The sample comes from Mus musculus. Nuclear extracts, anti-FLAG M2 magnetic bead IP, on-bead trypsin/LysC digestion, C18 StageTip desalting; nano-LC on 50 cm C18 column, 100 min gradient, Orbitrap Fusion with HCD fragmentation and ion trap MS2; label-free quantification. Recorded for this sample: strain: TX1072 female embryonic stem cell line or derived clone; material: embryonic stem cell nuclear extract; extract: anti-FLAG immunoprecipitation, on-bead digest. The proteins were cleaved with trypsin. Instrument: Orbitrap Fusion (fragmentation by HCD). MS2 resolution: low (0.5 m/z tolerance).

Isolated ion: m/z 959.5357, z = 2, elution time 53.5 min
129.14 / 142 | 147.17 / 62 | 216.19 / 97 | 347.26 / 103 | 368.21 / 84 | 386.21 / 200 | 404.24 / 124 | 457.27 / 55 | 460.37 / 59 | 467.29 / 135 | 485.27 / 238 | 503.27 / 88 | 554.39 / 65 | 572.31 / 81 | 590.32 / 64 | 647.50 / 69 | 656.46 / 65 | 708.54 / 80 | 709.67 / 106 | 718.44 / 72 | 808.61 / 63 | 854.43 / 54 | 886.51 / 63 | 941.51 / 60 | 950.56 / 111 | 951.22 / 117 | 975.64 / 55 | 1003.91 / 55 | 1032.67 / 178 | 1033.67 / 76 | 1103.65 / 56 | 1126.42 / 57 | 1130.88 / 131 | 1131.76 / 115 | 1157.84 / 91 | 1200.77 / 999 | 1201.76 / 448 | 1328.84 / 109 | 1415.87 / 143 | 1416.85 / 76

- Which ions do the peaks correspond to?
  y1-H2O 129.14 | y1 147.17 | y3 347.26 | b5-H2O 386.21 | b5 404.24 | y4 460.37 | b6-H2O 485.27 | b6 503.27 | b7-H2O 572.31 | b7 590.32 | b8 718.44 | y15++ 808.61 | b10 886.51 | p-H2O++ 950.56 | y9 1032.67 | y9 M+1 1033.67 | y10 1103.65 | y11 1200.77 | y11 M+1 1201.76 | y12 1328.84 | y13 1415.87 | y13 M+1 1416.85

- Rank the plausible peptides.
    SGSATVSKPAPLNTFLSIK (0.99)

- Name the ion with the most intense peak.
  The peak at m/z 1200.77 comes from y11, that is, the last 11 residues (PAPLNTFLSIK), charge 1+.

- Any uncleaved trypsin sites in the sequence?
  No missed cleavages.

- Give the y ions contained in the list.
  y1, y3, y4, y9, y10, y11, y12, y13 and y15.